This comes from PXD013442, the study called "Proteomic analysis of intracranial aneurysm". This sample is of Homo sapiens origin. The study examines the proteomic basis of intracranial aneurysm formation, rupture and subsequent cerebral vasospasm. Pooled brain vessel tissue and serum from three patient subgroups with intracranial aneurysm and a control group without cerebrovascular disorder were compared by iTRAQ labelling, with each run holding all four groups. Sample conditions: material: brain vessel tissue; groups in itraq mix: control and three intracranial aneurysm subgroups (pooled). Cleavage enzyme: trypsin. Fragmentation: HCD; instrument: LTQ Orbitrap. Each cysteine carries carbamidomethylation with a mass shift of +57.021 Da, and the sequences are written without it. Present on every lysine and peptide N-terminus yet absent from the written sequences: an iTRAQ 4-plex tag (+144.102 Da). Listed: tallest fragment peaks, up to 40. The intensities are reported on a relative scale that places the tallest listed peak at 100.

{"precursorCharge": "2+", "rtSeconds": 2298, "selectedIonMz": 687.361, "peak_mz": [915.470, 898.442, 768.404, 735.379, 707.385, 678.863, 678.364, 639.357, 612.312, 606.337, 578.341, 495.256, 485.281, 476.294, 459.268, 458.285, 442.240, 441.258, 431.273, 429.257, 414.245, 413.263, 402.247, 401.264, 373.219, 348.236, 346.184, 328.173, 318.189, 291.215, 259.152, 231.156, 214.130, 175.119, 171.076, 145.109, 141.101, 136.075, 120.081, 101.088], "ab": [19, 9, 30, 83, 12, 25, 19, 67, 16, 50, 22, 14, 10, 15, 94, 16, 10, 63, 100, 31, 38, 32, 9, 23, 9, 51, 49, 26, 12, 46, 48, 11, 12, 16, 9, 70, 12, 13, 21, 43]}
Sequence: SAVGFEYQGK
Conf.: good
Mods: only the fixed ones
Chemical formula: C57[13C]6H96N14[15N]2O18
Protein: Src substrate cortactin (CTTN, Q14247)
Species: Homo sapiens
Stretches of unproven order: S1-V3
Labelled peaks: 120.081 -> immonium F | 136.075 -> immonium Y | 145.109 -> cleaved tag | 291.215 -> y(1) | 348.236 -> y(2) | 402.247 -> b(3) | 431.273 -> a(4) | 441.258 -> b(4)-H2O | 458.285 -> y(3)-H2O | 459.268 -> b(4) | 476.294 -> y(3) | 578.341 -> a(5) | 606.337 -> b(5) | 639.357 -> y(4) | 678.364 -> parent-H2O++ | 678.863 -> parent-H2O++ isotope | 707.385 -> a(6) | 735.379 -> b(6) | 768.404 -> y(5) | 898.442 -> b(7) | 915.470 -> y(6)